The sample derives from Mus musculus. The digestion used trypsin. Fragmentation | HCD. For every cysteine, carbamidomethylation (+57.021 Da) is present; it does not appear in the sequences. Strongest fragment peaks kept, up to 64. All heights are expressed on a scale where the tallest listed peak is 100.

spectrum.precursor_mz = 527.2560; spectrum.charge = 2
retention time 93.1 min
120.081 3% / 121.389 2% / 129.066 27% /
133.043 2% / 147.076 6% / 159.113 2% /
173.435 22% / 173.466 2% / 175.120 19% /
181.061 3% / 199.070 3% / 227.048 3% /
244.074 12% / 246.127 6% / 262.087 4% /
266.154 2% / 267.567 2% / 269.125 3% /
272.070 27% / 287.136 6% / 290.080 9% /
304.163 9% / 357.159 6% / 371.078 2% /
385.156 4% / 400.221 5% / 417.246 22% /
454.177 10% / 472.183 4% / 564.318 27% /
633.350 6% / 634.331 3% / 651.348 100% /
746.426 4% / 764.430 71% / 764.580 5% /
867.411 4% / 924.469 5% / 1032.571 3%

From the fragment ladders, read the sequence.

Neutral mass 1052.497 Da (precursor m/z 527.2560, 2+).

y ladder (C-terminus first), start = water + proton (19.018):
y1 175.120: +156.102 = R
y2 304.163: +129.043 = E
y3 417.246: +113.083 = L/I
y4 564.318: +147.072 = F
y5 651.348: +87.030 = S
y6 764.430: +113.082 = L/I
y7 924.469: +160.039 = C(+57.02)
MH+ minus the last y ion: 129.04 = E

The peptide matched here is ECLSFLER; its mass is calculated as 1052.496 Da. The masses do not tell L from I, so that choice is not read from the ladders.

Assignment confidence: very high, 99%
Labelled peaks:
120.081  F immonium
133.043  C(cam) immonium
175.120  y1
262.087  a2
272.070  b2-H2O
287.136  y2-NH3
290.080  b2
304.163  y2
385.156  b3-H2O
400.221  y3-NH3
417.246  y3
472.183  b4-H2O
564.318  y4
651.348  y5
746.426  y6-H2O
764.430  y6
924.469  y7